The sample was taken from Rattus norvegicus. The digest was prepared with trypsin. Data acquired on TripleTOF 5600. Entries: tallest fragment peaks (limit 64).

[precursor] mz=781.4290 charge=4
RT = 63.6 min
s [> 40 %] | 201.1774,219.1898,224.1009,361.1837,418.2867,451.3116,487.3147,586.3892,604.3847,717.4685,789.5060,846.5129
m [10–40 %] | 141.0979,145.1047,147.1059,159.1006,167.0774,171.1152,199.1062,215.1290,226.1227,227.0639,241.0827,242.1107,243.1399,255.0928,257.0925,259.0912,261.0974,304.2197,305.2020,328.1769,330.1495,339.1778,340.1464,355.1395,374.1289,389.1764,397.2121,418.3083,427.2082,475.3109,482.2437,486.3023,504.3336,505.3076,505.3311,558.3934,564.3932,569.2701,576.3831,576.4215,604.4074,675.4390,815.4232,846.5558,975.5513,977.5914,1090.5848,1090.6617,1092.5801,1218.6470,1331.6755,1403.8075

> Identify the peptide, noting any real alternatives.
[+304.2054]-LSVLEEDQLPSGFPTIDMGPQLK[+304.2054] [confident]

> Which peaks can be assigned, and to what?
- y1, 451.3116
- b5, 846.5129
- b4, 717.4685
- b2-H2O, 487.3147
- internal PSG-H2O, 224.1009
- b1, 418.2867
- y4, 789.5060
- b3-H2O, 586.3892
- b2, 505.3311
- b8, 1218.6470
- y2, 564.3932
- y7, 1092.5801
- internal PSG, 242.1107
- b3, 604.4074
- b7, 1090.5848
- b6, 975.5513
- y3-NH3, 675.4390
- internal PSGF, 389.1764
- y6, 977.5914
- y10, 1403.8075

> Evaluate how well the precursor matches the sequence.
m/z calculated: 781.4280. Resulting error: +1.2 ppm.

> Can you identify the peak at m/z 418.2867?
m/z 418.2867 = b1; the first residue (L), charge 1+.

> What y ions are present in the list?
y1, y2, y4, y6, y7 and y10.